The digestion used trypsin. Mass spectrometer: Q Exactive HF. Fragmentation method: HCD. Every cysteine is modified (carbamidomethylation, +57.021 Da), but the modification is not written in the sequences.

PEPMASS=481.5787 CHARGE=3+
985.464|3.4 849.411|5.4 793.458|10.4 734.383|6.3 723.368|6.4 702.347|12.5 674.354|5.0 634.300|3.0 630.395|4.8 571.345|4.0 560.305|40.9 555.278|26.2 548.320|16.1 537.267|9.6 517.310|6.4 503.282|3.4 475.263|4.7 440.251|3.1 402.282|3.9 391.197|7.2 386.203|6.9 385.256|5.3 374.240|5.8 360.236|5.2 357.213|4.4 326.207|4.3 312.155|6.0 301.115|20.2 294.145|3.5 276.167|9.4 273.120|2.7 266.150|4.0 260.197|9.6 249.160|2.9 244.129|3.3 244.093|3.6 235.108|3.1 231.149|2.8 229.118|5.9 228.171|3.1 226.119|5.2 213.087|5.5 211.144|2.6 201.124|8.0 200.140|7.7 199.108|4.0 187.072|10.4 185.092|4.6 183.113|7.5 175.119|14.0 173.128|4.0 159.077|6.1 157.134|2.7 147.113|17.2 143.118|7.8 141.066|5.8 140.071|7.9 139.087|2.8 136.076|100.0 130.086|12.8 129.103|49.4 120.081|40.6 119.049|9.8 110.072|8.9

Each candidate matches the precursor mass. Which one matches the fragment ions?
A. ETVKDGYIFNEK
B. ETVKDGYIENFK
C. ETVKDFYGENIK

Chosen: C (ETVKDFYGENIK). The counts of b and y ions that match are 3 for A, 3 for B and 7 for C.

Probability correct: 0.99
Fragment ions: y1+ at 147.113, y2+ at 260.197, y3+ at 374.240, y4+ at 503.282, y5+ at 560.305, y6+ at 723.368, y8+ at 985.464, y1-H2O+ at 129.103, y1-NH3+ at 130.086, y3-NH3+ at 357.213, b2-H2O+ at 213.087, b3-H2O+ at 312.155, b4-H2O+ at 440.251, b5-H2O+ at 555.278, b6-H2O+ at 702.347, internal GE-CO at 159.077, internal TV-CO at 173.128, internal TV-H2O at 183.113, internal GE at 187.072, internal TV at 201.124, internal VK at 228.171, internal EN at 244.093, internal KD at 244.129, internal GEN at 301.115, internal KDF at 391.197, imm. F at 120.081, imm. Y at 136.076